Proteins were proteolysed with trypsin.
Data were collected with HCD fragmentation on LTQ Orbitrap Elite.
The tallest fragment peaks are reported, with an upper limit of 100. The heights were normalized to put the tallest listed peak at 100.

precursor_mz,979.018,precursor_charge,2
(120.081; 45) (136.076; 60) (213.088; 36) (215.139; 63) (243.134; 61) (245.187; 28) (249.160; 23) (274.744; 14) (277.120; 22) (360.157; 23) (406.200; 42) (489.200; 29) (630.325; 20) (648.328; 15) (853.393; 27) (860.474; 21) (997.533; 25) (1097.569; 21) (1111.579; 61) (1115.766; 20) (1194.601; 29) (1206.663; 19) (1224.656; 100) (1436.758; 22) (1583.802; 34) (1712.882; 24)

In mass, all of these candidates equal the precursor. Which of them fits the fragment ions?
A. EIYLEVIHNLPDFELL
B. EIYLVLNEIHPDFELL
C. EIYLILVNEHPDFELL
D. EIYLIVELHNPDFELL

Candidate A. Matched fragment ions of the b and y series: 12 for A, 7 for B, 7 for C and 9 for D.

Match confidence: 0.99
Marked peaks: 1224.656 [b10]; 215.139 [a2]; 243.134 [b2]; 1111.579 [b9]; 136.076 [Imm-Y]; 120.081 [Imm-F]; 406.200 [b3]; 213.088 [int(PD)]; 1583.802 [b13]; 489.200 [int(PDFE)]; 245.187 [y2]; 997.533 [b8]; 1712.882 [b14]; 360.157 [int(PDF)]; 277.120 [int(FE)]; 1436.758 [b12]; 860.474 [b7]; 1097.569 [y9]; 630.325 [b5-H2O]; 1206.663 [b10-H2O]; 648.328 [b5]